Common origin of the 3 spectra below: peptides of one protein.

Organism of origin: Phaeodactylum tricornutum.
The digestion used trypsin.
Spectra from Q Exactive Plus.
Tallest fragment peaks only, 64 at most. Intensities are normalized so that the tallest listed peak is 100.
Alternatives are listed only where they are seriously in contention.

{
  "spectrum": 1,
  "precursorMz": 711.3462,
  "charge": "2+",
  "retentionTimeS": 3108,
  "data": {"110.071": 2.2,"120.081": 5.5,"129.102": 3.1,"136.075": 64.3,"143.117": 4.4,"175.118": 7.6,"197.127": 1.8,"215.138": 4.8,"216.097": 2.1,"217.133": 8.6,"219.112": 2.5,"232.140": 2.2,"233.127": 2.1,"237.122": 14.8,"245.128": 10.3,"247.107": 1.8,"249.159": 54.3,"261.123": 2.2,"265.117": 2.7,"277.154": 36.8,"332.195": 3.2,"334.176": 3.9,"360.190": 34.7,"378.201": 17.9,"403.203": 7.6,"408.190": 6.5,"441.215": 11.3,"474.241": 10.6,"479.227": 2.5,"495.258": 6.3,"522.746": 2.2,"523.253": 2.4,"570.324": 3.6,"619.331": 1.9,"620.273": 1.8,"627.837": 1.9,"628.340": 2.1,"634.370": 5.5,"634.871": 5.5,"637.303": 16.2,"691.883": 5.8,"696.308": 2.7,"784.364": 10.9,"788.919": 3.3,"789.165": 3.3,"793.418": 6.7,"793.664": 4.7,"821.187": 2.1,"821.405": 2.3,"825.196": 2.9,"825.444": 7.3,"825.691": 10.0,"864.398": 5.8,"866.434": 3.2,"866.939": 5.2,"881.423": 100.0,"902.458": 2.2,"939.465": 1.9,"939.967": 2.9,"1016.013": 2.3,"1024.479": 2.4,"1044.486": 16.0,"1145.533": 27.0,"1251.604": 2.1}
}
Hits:
  YLTYPFYAGGNR, probability 0.99
Identified fragments: 120.081 = immonium F, 136.075 = immonium Y, 175.118 = y1+, 197.127 = int LT-H2O, 215.138 = int LT, 217.133 = int PF-CO, 233.127 = int YP-CO, 237.122 = int TY-CO, 245.128 = int PF, 247.107 = int TY-H2O, 249.159 = a2+, 261.123 = int YP, 265.117 = int TY, 277.154 = b2+, 360.190 = b3-H2O+, 378.201 = b3+, 403.203 = y4+, 408.190 = int YPF, 441.215 = y8++, 474.241 = y5+, 479.227 = int PFYA, 522.746 = y9++, 523.253 = b4-H2O+, 620.273 = y6-NH3+, 637.303 = y6+, 784.364 = y7+, 864.398 = y8-NH3+, 881.423 = y8+, 1044.486 = y9+, 1145.533 = y10+

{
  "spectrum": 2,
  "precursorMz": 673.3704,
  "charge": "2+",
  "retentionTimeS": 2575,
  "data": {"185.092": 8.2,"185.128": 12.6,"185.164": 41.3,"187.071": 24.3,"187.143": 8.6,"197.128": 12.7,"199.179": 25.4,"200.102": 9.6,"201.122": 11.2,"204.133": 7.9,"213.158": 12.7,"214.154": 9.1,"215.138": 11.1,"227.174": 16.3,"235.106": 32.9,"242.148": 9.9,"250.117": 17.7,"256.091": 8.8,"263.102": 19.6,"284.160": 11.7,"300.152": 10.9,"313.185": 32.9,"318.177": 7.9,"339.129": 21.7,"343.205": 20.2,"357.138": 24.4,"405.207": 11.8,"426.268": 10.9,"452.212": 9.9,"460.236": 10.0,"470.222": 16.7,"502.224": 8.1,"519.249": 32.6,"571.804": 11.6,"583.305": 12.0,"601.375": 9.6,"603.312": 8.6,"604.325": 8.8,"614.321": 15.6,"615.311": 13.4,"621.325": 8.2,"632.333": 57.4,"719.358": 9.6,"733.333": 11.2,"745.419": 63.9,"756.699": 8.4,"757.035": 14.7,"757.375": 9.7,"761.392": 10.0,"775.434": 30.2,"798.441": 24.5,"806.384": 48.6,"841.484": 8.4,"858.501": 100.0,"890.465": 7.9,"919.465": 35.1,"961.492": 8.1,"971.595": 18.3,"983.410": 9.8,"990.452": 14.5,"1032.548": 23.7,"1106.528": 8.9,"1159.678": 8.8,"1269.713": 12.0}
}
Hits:
  GESTILILNSNGK, probability 0.99
Identified fragments: 187.071 = b2+, 204.133 = y2+, 256.091 = b3-H2O+, 318.177 = y3+, 357.138 = b4-H2O+, 405.207 = y4+, 470.222 = b5-H2O+, 502.224 = y5-NH3+, 519.249 = y5+, 583.305 = b6-H2O+, 614.321 = y6-H2O+, 615.311 = y6-NH3+, 632.333 = y6+, 745.419 = y7+, 841.484 = y8-NH3+, 858.501 = y8+, 971.595 = y9+

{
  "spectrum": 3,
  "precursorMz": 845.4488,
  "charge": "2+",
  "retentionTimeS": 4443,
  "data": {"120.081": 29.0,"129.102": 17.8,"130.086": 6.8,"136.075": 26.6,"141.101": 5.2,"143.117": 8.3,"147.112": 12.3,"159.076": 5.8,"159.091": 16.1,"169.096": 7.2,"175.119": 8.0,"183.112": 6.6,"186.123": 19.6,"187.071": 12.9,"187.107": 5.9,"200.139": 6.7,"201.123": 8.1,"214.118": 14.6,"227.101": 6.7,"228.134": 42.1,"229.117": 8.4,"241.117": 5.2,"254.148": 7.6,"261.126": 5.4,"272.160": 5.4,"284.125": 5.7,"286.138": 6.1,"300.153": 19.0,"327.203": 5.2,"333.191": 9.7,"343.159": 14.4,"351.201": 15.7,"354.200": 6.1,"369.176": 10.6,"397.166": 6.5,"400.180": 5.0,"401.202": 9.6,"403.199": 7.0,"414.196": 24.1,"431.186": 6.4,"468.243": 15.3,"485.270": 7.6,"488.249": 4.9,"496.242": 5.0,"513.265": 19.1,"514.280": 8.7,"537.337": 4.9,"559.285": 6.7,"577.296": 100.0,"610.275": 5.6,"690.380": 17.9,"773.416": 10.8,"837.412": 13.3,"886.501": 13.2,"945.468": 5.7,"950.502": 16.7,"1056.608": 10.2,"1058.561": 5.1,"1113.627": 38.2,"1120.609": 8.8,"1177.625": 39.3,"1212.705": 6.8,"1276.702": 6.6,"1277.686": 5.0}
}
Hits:
  ADLNVGGILM[Oxidation]LPEGFK, probability 0.99
Identified fragments: 120.081 = immonium F, 129.102 = y1-H2O+, 130.086 = y1-NH3+, 147.112 = y1+, 159.076 = a2+, 186.123 = int NV-CO, 187.071 = b2+, 200.139 = int LN-CO, 201.123 = int DL-CO, 214.118 = int NV, 227.101 = int PE, 228.134 = int LN, 229.117 = int DL, 261.126 = int LM[Oxidation], 272.160 = a3+, 284.125 = int PEG, 300.153 = b3+, 327.203 = int LNV, 333.191 = y3-H2O+, 343.159 = int DLN, 351.201 = y3+, 414.196 = b4+, 485.270 = a5+, 496.242 = b5-NH3+, 513.265 = b5+, 559.285 = y5-H2O+, 577.296 = y5+, 610.275 = b7-NH3+, 690.380 = y6+, 773.416 = y7-CH4SO+, 837.412 = y7+, 886.501 = y8-CH4SO+, 950.502 = y8+, 1056.608 = y10-CH4SO+, 1113.627 = y11-CH4SO+, 1120.609 = y10+, 1177.625 = y11+, 1276.702 = y12+

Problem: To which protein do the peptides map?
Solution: Cytochrome f (petA, A0T0C9).

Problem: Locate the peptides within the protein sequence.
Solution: ADLNVGGILMLPEGFK (97-112), YLTYPFYAGGNR (173-184), GESTILILNSNGK (218-230).

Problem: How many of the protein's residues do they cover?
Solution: 41 of 314 amino acid residues (13%).